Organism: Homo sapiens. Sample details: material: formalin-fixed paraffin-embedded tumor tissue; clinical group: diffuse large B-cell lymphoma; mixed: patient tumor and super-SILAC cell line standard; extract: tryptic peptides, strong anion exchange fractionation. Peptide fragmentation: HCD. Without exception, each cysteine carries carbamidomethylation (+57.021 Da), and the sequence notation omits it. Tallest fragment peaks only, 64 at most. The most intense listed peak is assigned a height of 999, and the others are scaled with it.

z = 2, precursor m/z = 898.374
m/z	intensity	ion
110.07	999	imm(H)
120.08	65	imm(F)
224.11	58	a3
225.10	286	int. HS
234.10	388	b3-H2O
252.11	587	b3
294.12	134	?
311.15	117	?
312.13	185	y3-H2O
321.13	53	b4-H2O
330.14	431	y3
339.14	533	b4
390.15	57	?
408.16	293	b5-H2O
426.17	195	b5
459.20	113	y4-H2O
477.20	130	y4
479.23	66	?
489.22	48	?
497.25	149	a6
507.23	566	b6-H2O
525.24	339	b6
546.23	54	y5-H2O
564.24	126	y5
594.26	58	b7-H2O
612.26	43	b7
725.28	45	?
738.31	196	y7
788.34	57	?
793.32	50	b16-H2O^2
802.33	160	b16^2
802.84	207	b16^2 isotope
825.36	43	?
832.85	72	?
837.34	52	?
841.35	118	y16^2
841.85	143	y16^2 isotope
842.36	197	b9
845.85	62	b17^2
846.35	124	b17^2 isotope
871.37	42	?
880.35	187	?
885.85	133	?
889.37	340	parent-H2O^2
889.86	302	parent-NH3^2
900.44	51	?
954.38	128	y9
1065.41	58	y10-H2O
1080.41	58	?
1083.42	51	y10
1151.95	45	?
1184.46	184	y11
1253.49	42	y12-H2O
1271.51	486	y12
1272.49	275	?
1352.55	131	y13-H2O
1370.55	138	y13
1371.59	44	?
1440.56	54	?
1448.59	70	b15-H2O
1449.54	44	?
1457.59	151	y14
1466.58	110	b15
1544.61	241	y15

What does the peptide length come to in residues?
18 residues in total.

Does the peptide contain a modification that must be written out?
No.

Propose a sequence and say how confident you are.
GGHSSVSTESESSSFHSS - almost certain

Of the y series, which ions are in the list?
y3, y4, y5, y7, y9, y10, y11, y12, y13, y14, y15 and y16.